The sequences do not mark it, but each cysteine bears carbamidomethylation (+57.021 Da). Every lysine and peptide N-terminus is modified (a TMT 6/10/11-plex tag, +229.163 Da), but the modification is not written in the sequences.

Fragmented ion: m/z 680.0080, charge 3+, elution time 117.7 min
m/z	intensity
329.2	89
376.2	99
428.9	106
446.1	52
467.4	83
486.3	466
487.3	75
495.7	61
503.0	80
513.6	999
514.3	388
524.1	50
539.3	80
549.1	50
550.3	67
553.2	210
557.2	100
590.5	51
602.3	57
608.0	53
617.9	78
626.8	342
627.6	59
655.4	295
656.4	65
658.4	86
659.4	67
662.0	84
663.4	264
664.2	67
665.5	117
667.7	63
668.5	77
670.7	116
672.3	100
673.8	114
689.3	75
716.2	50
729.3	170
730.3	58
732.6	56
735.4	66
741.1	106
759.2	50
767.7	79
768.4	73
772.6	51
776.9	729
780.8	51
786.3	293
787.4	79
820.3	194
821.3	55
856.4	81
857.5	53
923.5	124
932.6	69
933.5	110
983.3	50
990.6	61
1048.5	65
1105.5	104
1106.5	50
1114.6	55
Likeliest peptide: ASSDVMLN[+0.9840]GFGGDAPTLR
Confidence in the match: confident, 98%
PTMs: deamidation on N8
Intensity explained: 49%
Backbone bonds with an ion: 9 of 17
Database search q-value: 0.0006
From protein: Ankyrin-2 (ANK2, Q01484)
Location: 1242-1259
Taxon: Homo sapiens
Precursor neutral mass: 2037.002 Da
Peak annotations: b14++ at 776.9 | y4 at 486.3 | b10++ at 626.8 | b11++ or y6-NH3 at 655.4 | y8 at 786.3 | y11++ or b9++ at 553.2 | b6 at 820.3 | y7 at 729.3 | b17-H2O++ at 923.5 | y9 or b7 at 933.5 | b13++ at 741.1 | y11 or b9 at 1105.5 | y5 at 557.2 | y6 at 672.3 | y9++ at 467.4 | y5-H2O at 539.3 | y8 iso1 at 787.4 | b5 at 689.3 | y4 iso1 at 487.3 | b8 at 1048.5 | y10++ at 495.7 | y10 at 990.6 | y7 iso1 at 730.3 | b6 iso1 at 821.3

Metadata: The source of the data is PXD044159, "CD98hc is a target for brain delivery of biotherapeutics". In terms of species, the sample is from Homo sapiens. Proteolysis: trypsin. Instrument and fragmentation method: Orbitrap Fusion, CID. The fragment scans are low resolution (about ±0.5 m/z).